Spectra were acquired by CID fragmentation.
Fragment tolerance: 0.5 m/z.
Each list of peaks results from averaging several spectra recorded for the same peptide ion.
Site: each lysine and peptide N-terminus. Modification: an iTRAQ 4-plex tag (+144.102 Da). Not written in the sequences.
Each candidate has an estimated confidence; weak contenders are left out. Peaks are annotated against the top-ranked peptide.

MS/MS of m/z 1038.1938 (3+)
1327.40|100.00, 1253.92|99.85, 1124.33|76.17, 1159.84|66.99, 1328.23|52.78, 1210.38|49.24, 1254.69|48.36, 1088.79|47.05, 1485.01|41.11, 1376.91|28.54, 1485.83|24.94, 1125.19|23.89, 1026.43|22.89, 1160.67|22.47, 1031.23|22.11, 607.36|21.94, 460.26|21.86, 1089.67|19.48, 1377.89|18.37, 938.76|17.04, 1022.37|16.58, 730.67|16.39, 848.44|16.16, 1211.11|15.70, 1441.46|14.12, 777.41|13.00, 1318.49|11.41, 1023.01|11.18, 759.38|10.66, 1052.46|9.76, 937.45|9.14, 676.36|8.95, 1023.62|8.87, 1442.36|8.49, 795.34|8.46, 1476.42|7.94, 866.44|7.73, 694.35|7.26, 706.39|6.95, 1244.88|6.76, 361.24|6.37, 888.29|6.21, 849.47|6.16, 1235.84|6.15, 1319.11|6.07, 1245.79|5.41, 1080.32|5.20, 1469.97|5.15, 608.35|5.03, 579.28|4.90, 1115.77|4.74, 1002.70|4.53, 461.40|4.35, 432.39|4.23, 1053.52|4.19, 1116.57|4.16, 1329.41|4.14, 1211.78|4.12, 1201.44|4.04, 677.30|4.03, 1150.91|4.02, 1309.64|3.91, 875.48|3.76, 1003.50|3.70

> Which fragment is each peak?
706.39  y5
730.67  y12++
888.29  y15++
938.76  y16++
1031.23  y18++
1088.79  y19++
1124.33  y20++
1159.84  y21++
1210.38  y22++
1253.92  y23++
1327.40  y24++
1376.91  y25++
1441.46  y26++
361.24  b2
460.26  b3
607.36  b4
694.35  b5
795.34  b6
866.44  b7
937.45  b8
1052.46  b9
1469.97  b26++
676.36  b5-H2O
777.41  b6-H2O
848.44  b7-H2O
432.39  a3
579.28  a4
461.40  b3 isotope
608.35  b4 isotope
677.30  b5-H2O isotope
849.47  b7-H2O isotope
1053.52  b9 isotope

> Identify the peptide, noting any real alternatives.
SEVFSTAADGQTSVEINVLQGEREFVR (very high)

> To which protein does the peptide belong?
Heat shock 70 kDa protein 7, chloroplastic (HSP70-7, Q9LTX9), residues 494 to 520 (other genes whose proteins hold it: 1).

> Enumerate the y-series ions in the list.
y5, y12, y15, y16, y18, y19, y20, y21, y22, y23, y24, y25 and y26.